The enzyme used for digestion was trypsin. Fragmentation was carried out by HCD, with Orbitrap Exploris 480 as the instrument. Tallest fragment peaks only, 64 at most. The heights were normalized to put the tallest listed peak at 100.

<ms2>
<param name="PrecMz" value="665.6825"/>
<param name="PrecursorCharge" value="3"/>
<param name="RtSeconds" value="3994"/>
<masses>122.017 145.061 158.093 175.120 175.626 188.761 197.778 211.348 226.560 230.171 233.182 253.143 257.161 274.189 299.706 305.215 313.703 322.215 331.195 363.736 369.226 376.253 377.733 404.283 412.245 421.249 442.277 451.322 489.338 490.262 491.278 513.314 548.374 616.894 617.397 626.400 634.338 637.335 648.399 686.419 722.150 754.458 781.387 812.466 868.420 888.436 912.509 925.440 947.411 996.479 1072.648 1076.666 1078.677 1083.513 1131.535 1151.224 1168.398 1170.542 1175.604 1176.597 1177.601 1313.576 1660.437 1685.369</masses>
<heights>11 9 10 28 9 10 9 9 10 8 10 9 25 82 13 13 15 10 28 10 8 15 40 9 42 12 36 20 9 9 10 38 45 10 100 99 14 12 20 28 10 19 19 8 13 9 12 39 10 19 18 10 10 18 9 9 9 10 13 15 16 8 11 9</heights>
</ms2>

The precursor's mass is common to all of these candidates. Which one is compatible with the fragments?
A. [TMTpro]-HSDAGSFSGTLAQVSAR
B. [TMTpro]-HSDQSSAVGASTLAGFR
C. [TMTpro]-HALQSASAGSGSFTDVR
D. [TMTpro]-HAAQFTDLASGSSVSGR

The peptide is [TMTpro]-HALQSASAGSGSFTDVR (C). Matched fragment ions of the b and y series: 2 for A, 2 for B, 17 for C and 5 for D.

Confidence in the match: almost certain
Identified fragments: y1 at 175.120; y2 at 274.189; y4 at 490.262; y5 at 637.335; y7 at 781.387; y8 at 868.420; y9 at 925.440; y10 at 996.479; y11 at 1083.513; b1 at 442.277; b2 at 513.314; b2 2+ at 257.161; b3 at 626.400; b3 2+ at 313.703; b4 at 754.458; b4 2+ at 377.733; b5 2+ at 421.249; y1-NH3 at 158.093; b5-H2O 2+ at 412.245; b7-H2O 2+ at 491.278; int(GS) at 145.061; whole tag at 305.215